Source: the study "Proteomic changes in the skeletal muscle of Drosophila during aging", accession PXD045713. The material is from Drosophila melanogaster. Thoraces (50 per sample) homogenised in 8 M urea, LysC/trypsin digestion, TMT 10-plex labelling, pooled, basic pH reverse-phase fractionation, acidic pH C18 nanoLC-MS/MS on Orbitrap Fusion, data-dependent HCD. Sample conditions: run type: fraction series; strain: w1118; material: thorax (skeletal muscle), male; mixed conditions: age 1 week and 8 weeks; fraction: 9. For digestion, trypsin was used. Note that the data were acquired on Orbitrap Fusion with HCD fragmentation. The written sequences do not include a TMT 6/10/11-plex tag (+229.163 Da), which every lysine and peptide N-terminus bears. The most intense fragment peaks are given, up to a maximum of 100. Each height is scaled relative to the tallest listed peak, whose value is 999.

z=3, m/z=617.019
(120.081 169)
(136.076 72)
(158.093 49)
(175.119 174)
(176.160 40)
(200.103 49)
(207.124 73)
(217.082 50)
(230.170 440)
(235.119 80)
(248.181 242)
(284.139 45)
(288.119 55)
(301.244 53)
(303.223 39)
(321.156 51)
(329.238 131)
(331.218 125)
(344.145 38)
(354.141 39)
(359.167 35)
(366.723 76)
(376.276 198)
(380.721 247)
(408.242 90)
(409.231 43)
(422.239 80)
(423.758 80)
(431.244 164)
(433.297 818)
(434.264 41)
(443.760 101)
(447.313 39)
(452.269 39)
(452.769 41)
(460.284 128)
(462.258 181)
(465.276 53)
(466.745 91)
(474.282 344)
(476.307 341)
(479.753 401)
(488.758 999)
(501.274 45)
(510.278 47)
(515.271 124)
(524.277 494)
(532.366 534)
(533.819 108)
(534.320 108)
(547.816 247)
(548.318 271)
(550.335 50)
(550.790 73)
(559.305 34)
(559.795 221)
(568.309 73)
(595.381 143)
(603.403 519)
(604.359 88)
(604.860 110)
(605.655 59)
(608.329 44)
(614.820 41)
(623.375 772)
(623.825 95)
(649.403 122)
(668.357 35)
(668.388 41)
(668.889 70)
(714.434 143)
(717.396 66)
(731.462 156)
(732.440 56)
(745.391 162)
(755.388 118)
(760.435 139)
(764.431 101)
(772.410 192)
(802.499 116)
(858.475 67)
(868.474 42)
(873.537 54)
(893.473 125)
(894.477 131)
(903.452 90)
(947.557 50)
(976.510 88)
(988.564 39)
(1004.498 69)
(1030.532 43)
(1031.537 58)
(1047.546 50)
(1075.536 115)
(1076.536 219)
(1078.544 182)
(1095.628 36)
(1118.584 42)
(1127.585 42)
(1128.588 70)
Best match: VFFHTDAAQAVGK (0.99)
Monoisotopic mass: 1848.0300 Da
Intensity explained: 58%
Bonds covered: 12 of 12
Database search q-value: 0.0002
Protein: Cysteine desulfurase, mitochondrial (Nfs1, Q9VKD3)
Taxon: Drosophila melanogaster
Neutral mass: 1848.035 Da
Order taken from the database: none
Ion assignments: 376.276 (y1), 433.297 (y2), 532.366 (y3), 603.403 (y4), 731.462 (y5), 802.499 (y6), 873.537 (y7), 988.564 (y8), 329.238 (b1), 476.307 (b2), 623.375 (b3), 760.435 (b4), 380.721 (b4 2+), 431.244 (b5 2+), 976.510 (b6), 488.758 (b6 2+), 1047.546 (b7), 524.277 (b7 2+), 1118.584 (b8), 559.795 (b8 2+), 623.825 (b9 2+), 714.434 (y5-NH3), 422.239 (b5-H2O 2+), 479.753 (b6-H2O 2+), 515.271 (b7-H2O 2+), 550.790 (b8-H2O 2+), 614.820 (b9-H2O 2+), 301.244 (a1), 595.381 (a3), 732.440 (a4), 200.103 (int. AQ), 217.082 (int. TD), 288.119 (int. TDA), 354.141 (int. HTD), 120.081 (immonium F), 230.170 (tag ion)
Probably mixed in: TMPWLNSR, charge 2, m/z 617.33; its peaks: 175.119 (y1), 462.258 (b2), 745.391 (b4), 772.410 (y6), 858.475 (b5), 903.452 (y7)